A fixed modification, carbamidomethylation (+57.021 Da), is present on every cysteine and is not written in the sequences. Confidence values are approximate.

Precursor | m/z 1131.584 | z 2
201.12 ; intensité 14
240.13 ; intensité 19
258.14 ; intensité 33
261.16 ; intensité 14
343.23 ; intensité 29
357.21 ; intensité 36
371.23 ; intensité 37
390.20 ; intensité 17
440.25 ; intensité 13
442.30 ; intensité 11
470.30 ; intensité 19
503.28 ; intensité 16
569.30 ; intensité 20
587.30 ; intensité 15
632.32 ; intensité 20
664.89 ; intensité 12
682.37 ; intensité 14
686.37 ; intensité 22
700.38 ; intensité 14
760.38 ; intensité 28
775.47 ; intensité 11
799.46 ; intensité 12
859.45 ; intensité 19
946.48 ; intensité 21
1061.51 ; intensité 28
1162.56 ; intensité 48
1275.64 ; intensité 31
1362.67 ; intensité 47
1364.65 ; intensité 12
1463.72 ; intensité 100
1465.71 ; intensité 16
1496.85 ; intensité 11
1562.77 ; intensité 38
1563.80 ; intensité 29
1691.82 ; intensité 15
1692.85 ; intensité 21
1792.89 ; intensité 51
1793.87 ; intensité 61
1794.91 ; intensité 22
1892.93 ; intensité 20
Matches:
1. ISGLVTEVTSLTDSVQELENK | high
Elemental formula: C96H164N24O38
Explained intensity: 72%
From protein: IKBKB interacting protein (Ikbip, A0A8C2QIP6)
Taxon: Cricetulus griseus
Precursor neutral mass: 2261.153 Da
Assignments: 201.12 (b2) | 240.13 (b3-H2O) | 258.14 (b3) | 261.16 (y2) | 343.23 (a4) | 357.21 (SGLV internal) | 371.23 (b4) | 390.20 (y3) | 442.30 (a5) | 470.30 (b5) | 503.28 (y4) | 632.32 (y5) | 682.37 (b7-H2O) | 700.38 (b7) | 760.38 (y6) | 799.46 (b8) | 859.45 (y7) | 946.48 (y8) | 1061.51 (y9) | 1162.56 (y10) | 1275.64 (y11) | 1362.67 (y12) | 1463.72 (y13) | 1562.77 (y14) | 1691.82 (y15) | 1792.89 (y16)

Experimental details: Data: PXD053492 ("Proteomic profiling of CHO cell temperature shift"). The sample was obtained from Cricetulus griseus. Sample conditions: strain: CHO-K1 (monoclonal antibody producing); material: cells; medium: SFM-II; treatment: 37 °C (no shift). The protease used was trypsin. Instrument: Orbitrap Eclipse, HCD.